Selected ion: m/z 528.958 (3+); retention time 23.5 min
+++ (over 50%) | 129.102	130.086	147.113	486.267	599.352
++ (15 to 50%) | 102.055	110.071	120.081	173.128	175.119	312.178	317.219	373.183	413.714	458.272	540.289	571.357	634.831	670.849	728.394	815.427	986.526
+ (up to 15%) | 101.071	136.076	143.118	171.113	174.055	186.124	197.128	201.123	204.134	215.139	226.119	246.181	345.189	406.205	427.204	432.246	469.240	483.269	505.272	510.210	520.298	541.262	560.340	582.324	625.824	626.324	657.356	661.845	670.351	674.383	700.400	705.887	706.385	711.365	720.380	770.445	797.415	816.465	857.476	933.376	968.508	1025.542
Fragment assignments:
147.113,y1
246.181,y2
317.219,y3
432.246,y4
560.340,y5
657.356,y6
770.445,y7
857.476,y8
373.183,b3
486.267,b4
599.352,b5
728.394,b6
815.427,b7
634.831,b11(2+)
670.351,b12(2+)
129.102,y1-H2O
130.086,y1-NH3
968.508,y9-H2O
469.240,b4-NH3
582.324,b5-NH3
711.365,b6-NH3
797.415,b7-H2O
625.824,b11-H2O(2+)
345.189,a3
458.272,a4
571.357,a5
700.400,a6
143.118,int. AV-CO
171.113,int. AV
173.128,int. SL-CO
201.123,int. SL
226.119,int. N[-17.0265]K
102.055,Imm-E
626.324,b11-H2O(2+) 13C
670.849,b12(2+) 13C
Candidates:
#1 RSELLESLN[-17.0265]KDAVK [0.65]

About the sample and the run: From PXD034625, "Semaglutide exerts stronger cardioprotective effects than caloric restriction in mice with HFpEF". Organism(s): Mus musculus. Sample conditions: material: blood plasma. Proteins were cut into peptides with trypsin. The fragments were produced by HCD.